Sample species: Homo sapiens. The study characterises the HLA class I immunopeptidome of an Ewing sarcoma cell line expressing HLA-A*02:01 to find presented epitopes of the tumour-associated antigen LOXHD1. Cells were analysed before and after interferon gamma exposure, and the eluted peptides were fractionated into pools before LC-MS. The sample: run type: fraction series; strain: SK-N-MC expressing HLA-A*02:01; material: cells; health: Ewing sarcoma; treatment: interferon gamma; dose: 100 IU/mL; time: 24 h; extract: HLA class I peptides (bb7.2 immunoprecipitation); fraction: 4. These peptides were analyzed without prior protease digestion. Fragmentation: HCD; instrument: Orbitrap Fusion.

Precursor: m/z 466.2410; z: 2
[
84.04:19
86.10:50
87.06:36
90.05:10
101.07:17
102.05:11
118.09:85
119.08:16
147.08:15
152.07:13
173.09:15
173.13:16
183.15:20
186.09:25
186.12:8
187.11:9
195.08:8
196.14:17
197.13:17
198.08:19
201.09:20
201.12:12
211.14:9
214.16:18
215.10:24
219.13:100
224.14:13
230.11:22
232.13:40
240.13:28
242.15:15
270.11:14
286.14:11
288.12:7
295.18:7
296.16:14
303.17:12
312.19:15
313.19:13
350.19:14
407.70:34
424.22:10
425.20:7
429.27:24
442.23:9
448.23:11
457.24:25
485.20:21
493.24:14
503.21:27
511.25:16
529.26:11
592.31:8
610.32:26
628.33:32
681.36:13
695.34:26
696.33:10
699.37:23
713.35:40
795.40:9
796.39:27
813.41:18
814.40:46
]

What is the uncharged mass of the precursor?
Subtract 1.00728 from the m/z and multiply the result by 2: 930.467 Da.

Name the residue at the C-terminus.
Valine (V)

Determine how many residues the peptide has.
9 amino acid residues.

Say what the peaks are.
y2+: 219.13
y1+: 118.09
immonium L/I: 86.10
b8+: 814.40
b7+: 713.35
b5+: 503.21
b8-H2O+: 796.39
b7-H2O+: 695.34
p-H2O++: 457.24
y4+: 429.27
b2+: 230.11
b5-H2O+: 485.20
internal PI-CO: 183.15
immonium Q-NH3: 84.04
immonium Q: 101.07
internal TPI: 312.19
y2-H2O+: 201.12
internal PI: 211.14

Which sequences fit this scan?
  TQDGTPITV | 99%
Likely interfering peptide: QLAESVANV/2 at m/z 465.75, with y2+ 232.13, b2+ 242.15, y3+ 303.17, b3+ 313.19, b4+ 442.23, b5+ 529.26, b6+ 628.33, b7+ 699.37, b8+ 813.41